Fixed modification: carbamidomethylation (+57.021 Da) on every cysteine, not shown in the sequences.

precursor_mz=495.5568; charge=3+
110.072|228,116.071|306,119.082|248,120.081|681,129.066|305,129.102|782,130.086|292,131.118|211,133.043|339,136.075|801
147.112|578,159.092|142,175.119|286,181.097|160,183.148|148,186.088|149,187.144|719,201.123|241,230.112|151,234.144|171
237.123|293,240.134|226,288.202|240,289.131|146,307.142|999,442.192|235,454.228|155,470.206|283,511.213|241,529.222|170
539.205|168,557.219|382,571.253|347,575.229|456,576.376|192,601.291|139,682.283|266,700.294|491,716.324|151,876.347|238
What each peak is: 147.112 y1, 307.142 y2, 470.206 y3, 571.253 y4, 700.294 y5, 575.229 b5, 129.102 y1-H2O, 130.086 y1-NH3, 289.131 y2-H2O, 682.283 y5-H2O, 240.134 b2-H2O, 442.192 b4-H2O, 557.219 b5-H2O, 133.043 imm. C(cam), 136.075 imm. Y
Best candidate: EKDSDPLETYCK [99%]
Theoretical neutral mass: 1483.6501 Da
Error: -1.0 ppm
Intensity explained: 52%
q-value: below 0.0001
Residues whose order the peaks leave open: E1-D5, P6-L7

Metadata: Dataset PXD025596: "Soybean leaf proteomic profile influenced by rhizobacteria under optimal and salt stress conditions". The sample was sourced from Glycine max. Soybean seeds were inoculated with the rhizobacteria Rhizobium sp. SL42, Hydrogenophaga sp. SL48, or both, with or without Bradyrhizobium japonicum, and grown under optimal or 150 mM NaCl conditions. Leaf proteomes were compared between inoculated and control plants to study growth promotion and salt stress responses. Sample conditions: material: leaf; setting: growth chamber, vermiculite; time: 28 days after planting. The peptides come from proteins digested with trypsin. Instrument for these spectra: Q Exactive HF.